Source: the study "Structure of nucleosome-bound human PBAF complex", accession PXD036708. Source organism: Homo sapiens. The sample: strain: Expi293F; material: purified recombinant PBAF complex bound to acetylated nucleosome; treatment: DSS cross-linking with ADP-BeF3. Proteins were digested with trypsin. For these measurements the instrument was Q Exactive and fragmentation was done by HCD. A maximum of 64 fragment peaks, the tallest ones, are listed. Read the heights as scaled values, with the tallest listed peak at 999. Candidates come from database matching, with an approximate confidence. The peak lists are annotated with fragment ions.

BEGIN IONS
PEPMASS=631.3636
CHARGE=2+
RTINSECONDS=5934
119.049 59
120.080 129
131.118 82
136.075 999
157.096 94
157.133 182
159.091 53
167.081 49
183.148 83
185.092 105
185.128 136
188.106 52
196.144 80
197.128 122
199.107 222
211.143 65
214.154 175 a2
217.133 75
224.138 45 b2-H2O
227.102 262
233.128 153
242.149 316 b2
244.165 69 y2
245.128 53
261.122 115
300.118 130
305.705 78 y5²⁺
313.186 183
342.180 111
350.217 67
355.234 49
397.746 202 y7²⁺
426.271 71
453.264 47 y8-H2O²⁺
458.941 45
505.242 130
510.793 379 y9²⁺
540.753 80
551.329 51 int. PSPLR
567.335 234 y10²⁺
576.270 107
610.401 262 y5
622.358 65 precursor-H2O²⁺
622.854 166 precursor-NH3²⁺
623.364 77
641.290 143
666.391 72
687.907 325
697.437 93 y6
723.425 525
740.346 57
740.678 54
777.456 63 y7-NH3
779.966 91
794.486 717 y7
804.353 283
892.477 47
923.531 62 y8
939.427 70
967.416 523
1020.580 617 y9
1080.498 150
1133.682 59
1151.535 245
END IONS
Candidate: QLPEPSPLRPK - high
Modified residues: none
Formula: C57H96N16O16
Mass error: -5.0 ppm
Share of listed intensity explained: 35%
Bonds covered: 7 of 10
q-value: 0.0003
From protein: INO80 complex subunit E (INO80E, Q8NBZ0)
Organism: Homo sapiens